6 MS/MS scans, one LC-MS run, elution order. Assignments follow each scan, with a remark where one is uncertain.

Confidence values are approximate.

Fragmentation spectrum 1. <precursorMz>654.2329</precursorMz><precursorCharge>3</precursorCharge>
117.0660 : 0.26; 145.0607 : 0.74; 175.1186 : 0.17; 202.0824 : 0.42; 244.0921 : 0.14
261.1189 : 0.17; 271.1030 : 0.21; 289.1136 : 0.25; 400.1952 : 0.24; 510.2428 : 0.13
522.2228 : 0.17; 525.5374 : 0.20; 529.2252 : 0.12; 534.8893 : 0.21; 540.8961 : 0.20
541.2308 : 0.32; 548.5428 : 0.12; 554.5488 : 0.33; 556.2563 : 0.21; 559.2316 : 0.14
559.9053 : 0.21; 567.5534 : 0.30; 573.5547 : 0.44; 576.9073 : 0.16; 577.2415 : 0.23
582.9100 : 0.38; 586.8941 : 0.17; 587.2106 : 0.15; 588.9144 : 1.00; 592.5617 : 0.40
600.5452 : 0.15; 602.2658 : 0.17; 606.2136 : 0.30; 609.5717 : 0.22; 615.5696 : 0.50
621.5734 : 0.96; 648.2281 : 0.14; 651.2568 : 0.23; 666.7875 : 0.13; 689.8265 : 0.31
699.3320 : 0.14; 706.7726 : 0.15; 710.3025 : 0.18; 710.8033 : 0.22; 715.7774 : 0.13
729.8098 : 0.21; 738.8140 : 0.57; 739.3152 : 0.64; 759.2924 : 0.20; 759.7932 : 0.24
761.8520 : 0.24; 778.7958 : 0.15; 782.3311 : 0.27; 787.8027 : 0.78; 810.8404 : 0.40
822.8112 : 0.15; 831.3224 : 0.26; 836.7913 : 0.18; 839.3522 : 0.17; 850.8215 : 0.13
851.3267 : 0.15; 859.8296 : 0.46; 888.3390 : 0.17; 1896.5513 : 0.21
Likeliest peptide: SGGSGSES[Phospho]DHT[Phospho]TRS[Phospho]SLR, 25% or SGGSGSES[Phospho]DHT[Phospho]T[Phospho]RSSLR, 20% or SGGSGSES[Phospho]DHT[Phospho]TRSS[Phospho]LR, 20% or SGGSGSES[Phospho]DHTTRS[Phospho]S[Phospho]LR, 15%
These differ only in where the modification sits.
Assigned peaks for the first candidate: 175.1186 [y1] | 400.1952 [y6(2+)] | 559.2316 [y8(2+)] | 836.7913 [y13(2+)] | 587.2106 [y14(3+)] | 606.2136 [y15(3+)] | 145.0607 [b2] | 202.0824 [b3] | 289.1136 [b4] | 510.2428 [y8-H3PO4(2+)] | 651.2568 [y10-H3PO4(2+)] | 715.7774 [y11-H3PO4(2+)] | 759.2924 [y12-H3PO4(2+)] | 787.8027 [y13-H3PO4(2+)] | 831.3224 [y14-H3PO4(2+)] | 859.8296 [y15-H3PO4(2+)] | 888.3390 [y16-H3PO4(2+)] | 271.1030 [b4-H2O] | 117.0660 [a2] | 261.1189 [a4] | 621.5734 [precursor-H3PO4(3+)] | 648.2281 [precursor-H2O(3+)] | 759.7932 [y12-H3PO4(2+)+i]

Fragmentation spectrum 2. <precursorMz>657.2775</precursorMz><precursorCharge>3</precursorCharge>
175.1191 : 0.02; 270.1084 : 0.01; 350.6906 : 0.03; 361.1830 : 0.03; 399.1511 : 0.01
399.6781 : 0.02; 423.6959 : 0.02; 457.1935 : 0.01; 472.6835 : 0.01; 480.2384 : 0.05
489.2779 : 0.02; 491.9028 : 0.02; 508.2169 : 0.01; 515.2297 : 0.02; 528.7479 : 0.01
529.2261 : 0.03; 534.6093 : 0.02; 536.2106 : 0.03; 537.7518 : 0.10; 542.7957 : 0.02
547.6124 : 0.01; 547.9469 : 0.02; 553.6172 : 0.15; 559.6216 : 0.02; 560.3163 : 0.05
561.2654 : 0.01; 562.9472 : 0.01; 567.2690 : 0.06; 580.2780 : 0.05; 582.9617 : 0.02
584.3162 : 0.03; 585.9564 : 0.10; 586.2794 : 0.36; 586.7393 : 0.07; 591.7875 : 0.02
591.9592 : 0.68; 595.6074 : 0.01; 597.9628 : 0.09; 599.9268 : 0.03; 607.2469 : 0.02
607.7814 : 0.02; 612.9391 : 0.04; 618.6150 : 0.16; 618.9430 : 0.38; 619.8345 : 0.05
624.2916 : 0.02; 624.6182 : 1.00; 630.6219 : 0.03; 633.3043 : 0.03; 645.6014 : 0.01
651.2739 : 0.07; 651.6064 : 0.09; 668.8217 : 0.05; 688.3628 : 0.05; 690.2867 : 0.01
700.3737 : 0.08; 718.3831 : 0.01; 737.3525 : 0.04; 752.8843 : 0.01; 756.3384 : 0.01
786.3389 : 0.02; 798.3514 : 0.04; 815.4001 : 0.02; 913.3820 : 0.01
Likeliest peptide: DGPEHAT[Phospho]RLN[Deamidated]GT[Phospho]AKGER, 90%
Modified residues: phosphorylation on T7, deamidation on N10 and phosphorylation on T12 | Chemical formula: C73H122N26O34P2 | Bond coverage: 13 of 16 | Protein match: Segment polarity protein dishevelled homolog DVL-3 (DVL3, Q92997)
Assigned peaks: 175.1191 [y1] | 361.1830 [y3] | 489.2779 [y4] | 560.3163 [y5] | 798.3514 [y7] | 399.6781 [y7(2+)] | 913.3820 [y8] | 457.1935 [y8(2+)] | 591.7875 [y10(2+)] | 786.3389 [y13(2+)] | 599.9268 [y15(3+)] | 270.1084 [b3] | 399.1511 [b4] | 536.2106 [b5] | 607.2469 [b6] | 472.6835 [b8(2+)] | 529.2261 [b9(2+)] | 586.7393 [b10(2+)] | 700.3737 [y7-H3PO4] | 350.6906 [y7-H3PO4(2+)] | 815.4001 [y8-H3PO4] | 542.7957 [y10-H3PO4(2+)] | 633.3043 [y11-H3PO4(2+)] | 668.8217 [y12-H3PO4(2+)] | 737.3525 [y13-H3PO4(2+)] | 690.2867 [b7-H3PO4] | 423.6959 [b8-H3PO4(2+)] | 480.2384 [b9-H3PO4(2+)] | 537.7518 [b10-H3PO4(2+)] | 756.3384 [b14-H3PO4(2+)] | 508.2169 [a5] | 624.6182 [precursor-H3PO4(3+)] | 651.2739 [precursor-H2O(3+)] | 651.6064 [precursor-NH3(3+)]

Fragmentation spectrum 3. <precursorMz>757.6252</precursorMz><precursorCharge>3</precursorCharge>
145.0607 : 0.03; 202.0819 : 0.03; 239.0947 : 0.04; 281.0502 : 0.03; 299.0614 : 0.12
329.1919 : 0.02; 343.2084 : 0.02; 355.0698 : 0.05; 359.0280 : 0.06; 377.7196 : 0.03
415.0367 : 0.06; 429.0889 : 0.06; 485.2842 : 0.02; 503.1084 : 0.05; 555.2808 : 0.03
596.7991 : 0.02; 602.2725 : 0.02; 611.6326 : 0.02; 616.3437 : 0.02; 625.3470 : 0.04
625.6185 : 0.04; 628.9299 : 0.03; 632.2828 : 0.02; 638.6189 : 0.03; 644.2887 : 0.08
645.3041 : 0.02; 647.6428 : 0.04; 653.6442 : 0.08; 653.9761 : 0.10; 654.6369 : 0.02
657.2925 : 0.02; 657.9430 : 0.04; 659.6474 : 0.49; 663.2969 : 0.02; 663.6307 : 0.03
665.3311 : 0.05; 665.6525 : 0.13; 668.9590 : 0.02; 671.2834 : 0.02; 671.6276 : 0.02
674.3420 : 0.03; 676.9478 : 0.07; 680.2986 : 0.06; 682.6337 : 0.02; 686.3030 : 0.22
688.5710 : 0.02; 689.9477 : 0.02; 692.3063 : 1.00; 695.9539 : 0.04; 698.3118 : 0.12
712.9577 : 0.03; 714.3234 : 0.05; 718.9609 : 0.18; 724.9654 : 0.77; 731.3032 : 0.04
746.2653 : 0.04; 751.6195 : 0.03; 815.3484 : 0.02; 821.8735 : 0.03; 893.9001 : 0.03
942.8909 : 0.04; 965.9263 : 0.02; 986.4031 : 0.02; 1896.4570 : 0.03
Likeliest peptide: SGGSGS[Phospho]ESDHT[Phospho]TRS[Phospho]SLRGPR, 50% or SGGSGS[Phospho]ESDHT[Phospho]TRSS[Phospho]LRGPR, 10% or SGGS[Phospho]GSESDHT[Phospho]TRS[Phospho]SLRGPR, 10% or SGGSGS[Phospho]ESDHT[Phospho]T[Phospho]RSSLRGPR, 5%
These differ only in where the modification sits.
Protein match: Segment polarity protein dishevelled homolog DVL-3 (DVL3, Q92997)
Assigned peaks for the first candidate: 329.1919 [y3] | 343.2084 [y6(2+)] | 555.2808 [y9(2+)] | 714.3234 [y11(2+)] | 815.3484 [y13(2+)] | 145.0607 [b2] | 202.0819 [b3] | 377.7196 [y7-H3PO4(2+)] | 596.7991 [y10-H3PO4(2+)] | 665.3311 [y11-H3PO4(2+)] | 942.8909 [y16-H3PO4(2+)] | 986.4031 [y17-H3PO4(2+)] | 746.2653 [b9-H3PO4] | 724.9654 [precursor-H3PO4(3+)] | 751.6195 [precursor-H2O(3+)]

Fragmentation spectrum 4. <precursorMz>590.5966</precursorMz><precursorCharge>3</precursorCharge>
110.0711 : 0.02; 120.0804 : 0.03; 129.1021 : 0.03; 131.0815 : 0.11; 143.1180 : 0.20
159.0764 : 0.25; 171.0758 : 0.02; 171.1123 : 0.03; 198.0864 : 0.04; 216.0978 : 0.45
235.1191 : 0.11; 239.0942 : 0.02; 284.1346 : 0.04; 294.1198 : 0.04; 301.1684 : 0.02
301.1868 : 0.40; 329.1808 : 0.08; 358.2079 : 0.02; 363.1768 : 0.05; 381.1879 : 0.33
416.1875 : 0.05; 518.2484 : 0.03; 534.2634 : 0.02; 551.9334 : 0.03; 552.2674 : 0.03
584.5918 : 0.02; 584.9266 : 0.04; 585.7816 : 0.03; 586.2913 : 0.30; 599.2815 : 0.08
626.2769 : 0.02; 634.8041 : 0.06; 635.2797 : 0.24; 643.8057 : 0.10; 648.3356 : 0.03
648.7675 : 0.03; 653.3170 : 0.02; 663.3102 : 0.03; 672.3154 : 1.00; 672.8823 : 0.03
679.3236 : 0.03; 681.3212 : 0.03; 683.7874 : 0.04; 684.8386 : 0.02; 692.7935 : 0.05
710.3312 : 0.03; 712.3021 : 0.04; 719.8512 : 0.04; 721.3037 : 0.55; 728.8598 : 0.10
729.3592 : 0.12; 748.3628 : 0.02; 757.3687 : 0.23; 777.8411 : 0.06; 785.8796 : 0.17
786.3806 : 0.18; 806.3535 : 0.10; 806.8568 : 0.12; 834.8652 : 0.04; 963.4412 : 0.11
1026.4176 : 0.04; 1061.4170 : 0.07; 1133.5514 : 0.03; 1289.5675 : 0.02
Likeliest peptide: TGGIGDSRPPS[Phospho]FHPHAG, 95% or TGGIGDS[Phospho]RPPSFHPHAG, 5%
These differ only in where the modification sits.
Modified residues: phosphorylation on S11 | Chemical formula: C73H109N24O26P | Bond coverage: 10 of 16 | Protein match: Segment polarity protein dishevelled homolog DVL-3 (DVL3, Q92997)
Assigned peaks for the first candidate: 284.1346 [y3] | 381.1879 [y4] | 518.2484 [y5] | 1026.4176 [y9] | 635.2797 [y11(2+)] | 692.7935 [y12(2+)] | 721.3037 [y13(2+)] | 777.8411 [y14(2+)] | 806.3535 [y15(2+)] | 834.8652 [y16(2+)] | 159.0764 [b2] | 216.0978 [b3] | 329.1808 [b4] | 363.1768 [y4-H2O] | 586.2913 [y11-H3PO4(2+)] | 626.2769 [y11-H2O(2+)] | 643.8057 [y12-H3PO4(2+)] | 683.7874 [y12-H2O(2+)] | 672.3154 [y13-H3PO4(2+)] | 712.3021 [y13-H2O(2+)] | 728.8598 [y14-H3PO4(2+)] | 757.3687 [y15-H3PO4(2+)] | 785.8796 [y16-H3PO4(2+)] | 198.0864 [b3-H2O] | 131.0815 [a2] | 301.1868 [a4] | 584.5918 [precursor-H2O(3+)] | 584.9266 [precursor-NH3(3+)] | 143.1180 [int(GI-CO)] | 171.1123 [int(GI)] | 235.1191 [int(HP)] | 416.1875 [int(GDSR)] | 110.0711 [Imm-H] | 120.0804 [Imm-F] | 729.3592 [y14-H3PO4(2+)+i] | 786.3806 [y16-H3PO4(2+)+i] | 806.8568 [y15(2+)+i]

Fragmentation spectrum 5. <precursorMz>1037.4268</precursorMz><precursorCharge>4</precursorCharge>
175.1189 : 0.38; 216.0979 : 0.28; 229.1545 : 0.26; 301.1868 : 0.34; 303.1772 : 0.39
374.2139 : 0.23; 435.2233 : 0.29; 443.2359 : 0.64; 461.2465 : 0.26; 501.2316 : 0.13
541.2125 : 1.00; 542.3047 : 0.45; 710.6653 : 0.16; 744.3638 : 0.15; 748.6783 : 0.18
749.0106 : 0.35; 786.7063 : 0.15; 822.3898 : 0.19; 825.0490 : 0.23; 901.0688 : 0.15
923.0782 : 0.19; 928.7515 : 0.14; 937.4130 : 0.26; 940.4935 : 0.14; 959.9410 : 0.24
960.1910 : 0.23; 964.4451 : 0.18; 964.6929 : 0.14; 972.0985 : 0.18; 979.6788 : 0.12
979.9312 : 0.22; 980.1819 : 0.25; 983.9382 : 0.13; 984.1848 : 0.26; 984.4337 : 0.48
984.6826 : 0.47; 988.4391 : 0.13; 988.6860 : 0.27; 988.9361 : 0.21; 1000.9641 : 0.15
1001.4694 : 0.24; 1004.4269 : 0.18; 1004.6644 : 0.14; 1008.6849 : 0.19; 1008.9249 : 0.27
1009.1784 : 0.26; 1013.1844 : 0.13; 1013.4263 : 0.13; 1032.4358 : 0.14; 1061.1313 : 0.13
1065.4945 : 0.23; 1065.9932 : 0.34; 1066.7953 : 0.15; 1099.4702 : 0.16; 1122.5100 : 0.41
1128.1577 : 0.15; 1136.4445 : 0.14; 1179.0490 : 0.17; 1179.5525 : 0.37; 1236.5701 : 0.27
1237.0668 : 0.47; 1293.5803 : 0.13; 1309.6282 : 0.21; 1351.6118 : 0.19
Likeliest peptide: TGGIGDSRPPSFHPHAGGGSQENLDNDT[Phospho]ETDS[Phospho]LVS[Phospho]AQR, 80% or TGGIGDSRPPSFHPHAGGGSQENLDNDTET[Phospho]DS[Phospho]LVS[Phospho]AQR, 15%
These differ only in where the modification sits.
Protein match: Segment polarity protein dishevelled homolog DVL-3 (DVL3, Q92997)
Assigned peaks for the first candidate: 175.1189 [y1] | 303.1772 [y2] | 374.2139 [y3] | 541.2125 [y4] | 1136.4445 [y9] | 216.0979 [b3] | 501.2316 [b6] | 744.3638 [b8] | 1309.6282 [b13] | 1000.9641 [b21(2+)] | 1065.4945 [b22(2+)] | 710.6653 [b22(3+)] | 1122.5100 [b23(2+)] | 748.6783 [b23(3+)] | 1179.0490 [b24(2+)] | 1236.5701 [b25(2+)] | 1293.5803 [b26(2+)] | 901.0688 [b27(3+)] | 1004.4269 [b29(3+)] | 443.2359 [y4-H3PO4] | 542.3047 [y5-H3PO4] | 822.3898 [y7-H3PO4] | 937.4130 [y8-H3PO4] | 749.0106 [b23(3+)+i] | 1001.4694 [b21(2+)+i] | 1065.9932 [b22(2+)+i] | 1179.5525 [b24(2+)+i] | 1237.0668 [b25(2+)+i]

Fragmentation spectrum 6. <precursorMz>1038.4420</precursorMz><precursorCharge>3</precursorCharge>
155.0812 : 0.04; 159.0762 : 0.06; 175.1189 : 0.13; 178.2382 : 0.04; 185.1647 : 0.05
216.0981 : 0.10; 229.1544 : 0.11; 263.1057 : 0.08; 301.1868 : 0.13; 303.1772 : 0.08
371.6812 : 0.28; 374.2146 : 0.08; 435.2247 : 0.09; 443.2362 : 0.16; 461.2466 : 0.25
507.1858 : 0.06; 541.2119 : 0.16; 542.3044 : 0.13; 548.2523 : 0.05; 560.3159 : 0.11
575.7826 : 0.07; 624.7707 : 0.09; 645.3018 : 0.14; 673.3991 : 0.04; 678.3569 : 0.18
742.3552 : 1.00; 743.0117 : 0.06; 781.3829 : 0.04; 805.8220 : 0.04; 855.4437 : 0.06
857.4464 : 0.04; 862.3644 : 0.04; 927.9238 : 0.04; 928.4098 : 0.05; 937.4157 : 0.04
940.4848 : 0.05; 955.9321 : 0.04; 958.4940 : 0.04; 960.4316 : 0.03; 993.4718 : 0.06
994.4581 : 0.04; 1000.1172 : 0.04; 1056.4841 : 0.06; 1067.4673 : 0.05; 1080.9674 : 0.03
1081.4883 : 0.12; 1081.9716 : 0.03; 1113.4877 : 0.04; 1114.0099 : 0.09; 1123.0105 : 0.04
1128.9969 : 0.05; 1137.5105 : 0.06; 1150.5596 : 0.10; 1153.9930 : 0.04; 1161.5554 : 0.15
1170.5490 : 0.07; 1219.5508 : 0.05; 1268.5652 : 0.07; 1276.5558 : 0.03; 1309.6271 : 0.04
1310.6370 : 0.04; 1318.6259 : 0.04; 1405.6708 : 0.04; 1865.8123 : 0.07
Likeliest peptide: LVSAEGSHPDPAPFC[Carbamidomethyl]ADNPS[Phospho]ELPPPM[Oxidation]ER, 85%
Modified residues: carbamidomethylation on C15, phosphorylation on S20 and oxidation on M26 | Chemical formula: C130H198N35O48PS2 | Bond coverage: 10 of 27 | Protein match: Segment polarity protein dishevelled homolog DVL-3 (DVL3, Q92997)
Assigned peaks: 175.1189 [y1] | 548.2523 [y4] | 645.3018 [y5] | 742.3552 [y6] | 371.6812 [y6(2+)] | 855.4437 [y7] | 624.7707 [y10(2+)] | 781.3829 [b8] | 993.4718 [b10] | 1161.5554 [b12] | 1405.6708 [b14] | 1865.8123 [b18] | 678.3569 [y6-CH4SO] | 1150.5596 [y10-H3PO4] | 575.7826 [y10-H3PO4(2+)] | 1080.9674 [b21-H3PO4(2+)] | 1137.5105 [b22-H3PO4(2+)] | 185.1647 [a2] | 159.0762 [int(SA)] | 507.1858 [int(PS[Phospho]EL)]

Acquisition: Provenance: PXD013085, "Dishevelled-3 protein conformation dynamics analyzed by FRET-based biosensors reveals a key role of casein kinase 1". The sample originates from Homo sapiens. Experimental condition: strain: HEK293; material: immunoprecipitated FLAG-DVL3 gel band from cells; genotype: FLAG-DVL3 overexpression; extract: TiO2 phosphopeptide enrichment; method: nanoLC-MS/MS DDA HCD, 65 min gradient. Peptides were produced with trypsin as the protease. The fragments were produced by HCD.